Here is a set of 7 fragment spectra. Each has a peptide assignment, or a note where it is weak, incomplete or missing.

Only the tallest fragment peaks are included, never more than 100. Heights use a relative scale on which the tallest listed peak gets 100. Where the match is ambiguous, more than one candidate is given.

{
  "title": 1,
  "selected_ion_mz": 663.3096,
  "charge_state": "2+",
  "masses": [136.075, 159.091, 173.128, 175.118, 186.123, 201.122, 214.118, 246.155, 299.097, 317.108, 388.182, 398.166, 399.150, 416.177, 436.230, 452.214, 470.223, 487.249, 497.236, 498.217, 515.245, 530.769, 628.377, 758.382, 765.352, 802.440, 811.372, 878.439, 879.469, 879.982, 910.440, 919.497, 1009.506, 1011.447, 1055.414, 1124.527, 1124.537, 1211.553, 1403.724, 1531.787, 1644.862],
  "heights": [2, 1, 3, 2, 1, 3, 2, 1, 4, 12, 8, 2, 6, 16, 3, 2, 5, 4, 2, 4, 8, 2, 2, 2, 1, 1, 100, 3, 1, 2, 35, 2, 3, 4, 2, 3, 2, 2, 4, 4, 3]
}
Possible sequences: {"NSN[+0.9840]VVPYDFNR": "high, 98%"}
Backbone bonds with an ion: 6 of 10; Measured neutral mass: 1324.605 Da; Order taken from the database: N1-S2, P6-D8, F9-N10
Assigned peaks: 175.118 is y1; 436.230 is y3; 811.372 is y6; 910.440 is y7; 1009.506 is y8; 1124.537 is y9; 317.108 is b3; 416.177 is b4; 515.245 is b5; 299.097 is b3-H2O; 398.166 is b4-H2O; 399.150 is b4-NH3; 497.236 is b5-H2O; 498.217 is b5-NH3; 388.182 is a4; 487.249 is a5; 136.075 is immonium Y

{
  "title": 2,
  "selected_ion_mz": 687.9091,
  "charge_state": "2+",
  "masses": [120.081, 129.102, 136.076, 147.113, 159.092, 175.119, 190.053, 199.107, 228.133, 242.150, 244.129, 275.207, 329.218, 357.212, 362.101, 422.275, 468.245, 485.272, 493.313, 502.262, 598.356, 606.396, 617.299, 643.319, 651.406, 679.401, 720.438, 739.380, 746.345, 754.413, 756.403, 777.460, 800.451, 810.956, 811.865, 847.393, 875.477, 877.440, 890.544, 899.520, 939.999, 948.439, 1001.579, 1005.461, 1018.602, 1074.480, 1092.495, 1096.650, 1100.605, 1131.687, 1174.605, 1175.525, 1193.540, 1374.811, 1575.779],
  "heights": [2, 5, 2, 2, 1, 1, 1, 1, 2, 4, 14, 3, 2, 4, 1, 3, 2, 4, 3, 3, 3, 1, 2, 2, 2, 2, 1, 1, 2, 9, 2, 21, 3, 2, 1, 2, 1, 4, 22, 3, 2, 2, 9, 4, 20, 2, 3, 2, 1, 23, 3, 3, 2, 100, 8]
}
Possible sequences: {"SGVLQLGNIAFKK": "high, 99%"}
Backbone bonds with an ion: 10 of 12; Taxon: Mus musculus; Measured neutral mass: 1373.804 Da; Order taken from the database: S1-V3
Assigned peaks: 147.113 is y1; 275.207 is y2; 422.275 is y3; 493.313 is y4; 606.396 is y5; 720.438 is y6; 777.460 is y7; 890.544 is y8; 1018.602 is y9; 1131.687 is y10; 244.129 is b3; 357.212 is b4; 485.272 is b5; 598.356 is b6; 1100.605 is b11; 129.102 is y1-H2O; 1001.579 is y9-NH3; 468.245 is b5-NH3; 329.218 is a4; 679.401 is parent-NH3(2+); 1374.811 is parent; 228.133 is int(NI); 242.150 is int(LQ); 120.081 is immonium F

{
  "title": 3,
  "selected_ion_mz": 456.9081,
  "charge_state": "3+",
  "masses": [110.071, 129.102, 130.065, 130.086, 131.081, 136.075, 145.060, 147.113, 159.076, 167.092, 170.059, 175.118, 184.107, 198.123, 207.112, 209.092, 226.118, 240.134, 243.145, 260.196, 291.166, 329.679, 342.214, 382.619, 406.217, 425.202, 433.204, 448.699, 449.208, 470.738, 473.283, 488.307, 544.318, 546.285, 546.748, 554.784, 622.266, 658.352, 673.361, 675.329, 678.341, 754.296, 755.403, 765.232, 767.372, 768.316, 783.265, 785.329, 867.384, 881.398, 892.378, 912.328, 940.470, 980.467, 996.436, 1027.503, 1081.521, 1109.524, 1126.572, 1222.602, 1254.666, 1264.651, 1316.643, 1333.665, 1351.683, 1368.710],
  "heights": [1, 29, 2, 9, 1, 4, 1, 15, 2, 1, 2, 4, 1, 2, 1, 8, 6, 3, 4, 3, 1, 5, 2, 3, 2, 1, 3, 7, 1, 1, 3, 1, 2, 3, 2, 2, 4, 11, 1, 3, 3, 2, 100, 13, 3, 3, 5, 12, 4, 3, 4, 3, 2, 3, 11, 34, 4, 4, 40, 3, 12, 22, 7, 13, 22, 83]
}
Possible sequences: {"NKVSEEH[+57.0215]DILK": "low, 50%", "NKVSEE[+57.0215]HDILK": "very low, 20%", "anything else": "very low, 30%"}
Localization is not certain.
Measured neutral mass: 1367.702 Da
Assigned peaks (first sequence): 147.113 is y1; 260.196 is y2; 488.307 is y4; 406.217 is y6(2+); 940.470 is y7; 470.738 is y7(2+); 1027.503 is y8; 1126.572 is y9; 1254.666 is y10; 243.145 is b2; 342.214 is b3; 996.436 is b8; 1109.524 is b9; 1222.602 is b10; 129.102 is y1-H2O; 130.086 is y1-NH3; 554.784 is y9-H2O(2+); 226.118 is b2-NH3; 546.748 is b9-NH3(2+); 1081.521 is a9; 1368.710 is parent; 110.071 is immonium H

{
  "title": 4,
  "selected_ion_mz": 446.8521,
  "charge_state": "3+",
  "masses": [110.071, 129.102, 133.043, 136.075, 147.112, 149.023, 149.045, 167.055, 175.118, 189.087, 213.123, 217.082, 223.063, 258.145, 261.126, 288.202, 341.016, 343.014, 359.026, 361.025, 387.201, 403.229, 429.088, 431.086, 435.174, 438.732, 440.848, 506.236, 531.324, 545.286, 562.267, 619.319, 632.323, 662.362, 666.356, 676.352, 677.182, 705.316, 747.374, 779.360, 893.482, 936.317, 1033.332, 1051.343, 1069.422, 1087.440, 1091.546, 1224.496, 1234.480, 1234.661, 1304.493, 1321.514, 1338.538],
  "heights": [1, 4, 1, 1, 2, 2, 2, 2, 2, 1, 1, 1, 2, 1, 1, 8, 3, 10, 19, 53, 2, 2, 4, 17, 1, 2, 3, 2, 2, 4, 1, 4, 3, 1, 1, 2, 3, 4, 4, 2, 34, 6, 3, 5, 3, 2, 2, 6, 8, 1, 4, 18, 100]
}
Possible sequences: {"NHEEEMKDLR with a calcium ion in place of two protons (+37.947 Da) (unlocalised)": "low, 40%", "anything else": "low, 60%"}
Measured neutral mass: 1337.534 Da
Assigned peaks: 175.118 is y1; 288.202 is y2; 403.229 is y3; 531.324 is y4; 662.362 is y5; 1087.440 is y8; 1224.496 is y9; 677.182 is b5; 936.317 is b7; 1051.343 is b8; 1069.422 is y8-H2O; 1033.332 is b8-H2O; 440.848 is parent-H2O(3+); 1338.538 is parent; 110.071 is immonium H

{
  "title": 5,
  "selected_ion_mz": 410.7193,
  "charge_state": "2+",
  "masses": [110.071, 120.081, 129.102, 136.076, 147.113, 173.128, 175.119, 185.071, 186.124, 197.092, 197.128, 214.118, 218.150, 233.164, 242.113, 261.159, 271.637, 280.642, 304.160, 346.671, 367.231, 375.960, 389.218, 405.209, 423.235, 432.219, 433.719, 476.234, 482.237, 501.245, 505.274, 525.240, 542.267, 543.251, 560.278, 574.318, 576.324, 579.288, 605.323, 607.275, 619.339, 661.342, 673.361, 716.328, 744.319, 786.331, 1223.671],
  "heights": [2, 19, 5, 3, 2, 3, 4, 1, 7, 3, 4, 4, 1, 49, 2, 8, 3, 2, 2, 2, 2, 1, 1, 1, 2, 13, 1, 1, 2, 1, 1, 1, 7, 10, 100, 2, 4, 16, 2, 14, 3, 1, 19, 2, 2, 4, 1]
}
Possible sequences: {"KYGT[-18.0106]QNK": "very low, 30%", "anything else": "medium, 70%"}
Measured neutral mass: 819.424 Da
Assigned peaks: 147.113 is y1; 261.159 is y2; 389.218 is y3; 346.671 is y6(2+); 432.219 is b4; 560.278 is b5; 280.642 is b5(2+); 129.102 is y1-H2O; 542.267 is b5-H2O; 543.251 is b5-NH3; 271.637 is b5-H2O(2+); 136.076 is immonium Y

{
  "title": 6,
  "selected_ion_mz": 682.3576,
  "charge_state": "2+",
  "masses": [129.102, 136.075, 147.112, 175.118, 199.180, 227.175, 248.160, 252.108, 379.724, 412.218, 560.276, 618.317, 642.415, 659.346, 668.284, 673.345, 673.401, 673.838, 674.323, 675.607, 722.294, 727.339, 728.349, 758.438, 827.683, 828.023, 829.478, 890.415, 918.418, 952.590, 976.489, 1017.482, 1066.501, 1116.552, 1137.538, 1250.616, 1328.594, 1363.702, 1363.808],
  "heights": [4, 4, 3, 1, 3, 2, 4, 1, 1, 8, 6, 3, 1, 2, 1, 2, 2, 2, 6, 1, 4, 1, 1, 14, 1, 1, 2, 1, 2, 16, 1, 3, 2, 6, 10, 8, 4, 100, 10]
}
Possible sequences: {"LLNDEDPVVVTK with a sodium ion in place of a proton (+21.982 Da); the site is not settled": "fairly high, 90%"}
Taxon: Mus musculus; Measured neutral mass: 1362.701 Da
Assigned peaks: 147.112 is y1; 248.160 is y2; 642.415 is y6; 1137.538 is y10; 1250.616 is y11; 227.175 is b2; 722.294 is b6; 918.418 is b8; 1017.482 is b9; 1116.552 is b10; 129.102 is y1-H2O; 199.180 is a2; 890.415 is a8; 673.345 is parent-H2O(2+); 673.838 is parent-NH3(2+); 1363.702 is parent

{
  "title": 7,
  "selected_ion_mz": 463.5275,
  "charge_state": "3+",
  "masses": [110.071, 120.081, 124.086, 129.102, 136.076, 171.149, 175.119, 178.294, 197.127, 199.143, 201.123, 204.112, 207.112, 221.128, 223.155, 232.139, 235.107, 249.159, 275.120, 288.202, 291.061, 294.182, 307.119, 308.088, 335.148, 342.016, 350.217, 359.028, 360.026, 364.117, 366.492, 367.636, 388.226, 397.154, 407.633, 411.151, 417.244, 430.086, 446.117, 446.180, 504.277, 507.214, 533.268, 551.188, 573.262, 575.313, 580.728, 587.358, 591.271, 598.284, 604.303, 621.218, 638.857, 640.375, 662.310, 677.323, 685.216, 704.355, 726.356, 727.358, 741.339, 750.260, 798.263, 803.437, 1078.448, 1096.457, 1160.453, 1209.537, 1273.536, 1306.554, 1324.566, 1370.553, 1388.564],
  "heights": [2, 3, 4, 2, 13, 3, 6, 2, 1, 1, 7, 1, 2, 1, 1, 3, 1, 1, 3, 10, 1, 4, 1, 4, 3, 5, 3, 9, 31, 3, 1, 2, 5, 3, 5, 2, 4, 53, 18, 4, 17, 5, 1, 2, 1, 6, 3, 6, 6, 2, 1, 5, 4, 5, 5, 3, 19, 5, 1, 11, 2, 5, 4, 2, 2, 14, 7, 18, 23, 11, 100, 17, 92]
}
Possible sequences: {"DLM[+15.9949]VGDEASELR and a calcium ion in place of two protons (+37.947 Da), position not fixed by the fragments": "fairly high, 90%"}
Measured neutral mass: 1387.561 Da
Assigned peaks: 175.119 is y1; 288.202 is y2; 417.244 is y3; 504.277 is y4; 575.313 is y5; 704.355 is y6; 507.214 is y9(2+); 1160.453 is y10; 580.728 is y10(2+); 1273.536 is y11; 685.216 is b6; 1096.457 is y10-CH4SO; 1209.537 is y11-CH4SO; 621.218 is b6-CH4SO; 750.260 is b7-CH4SO; 201.123 is a2; 1388.564 is parent

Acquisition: Source organism: Mus musculus. The study identifies proteins interacting with the coinhibitory receptor PD-1 in primary mouse CD4+ effector T cells by affinity purification of endogenously Twin-Strep-tagged PD-1 followed by mass spectrometry. Cells from PD-1-OST knock-in mice and from wild-type control mice were left unstimulated or treated with pervanadate for 2, 5 or 15 min, in three independent biological replicates. Short-term expanded CD4+ T cells were lysed in n-dodecyl-β-maltoside buffer. Affinity purification was on Strep-Tactin beads with D-biotin elution, then tryptic digestion. Analysis was on an Orbitrap Fusion Lumos using DDA HCD for the spectral library and SWATH-MS for quantification. The proteins had been digested by trypsin. Analysis was carried out on Orbitrap Fusion Lumos. Fragment peaks have been charge-reduced to 1+ wherever their charge could be determined.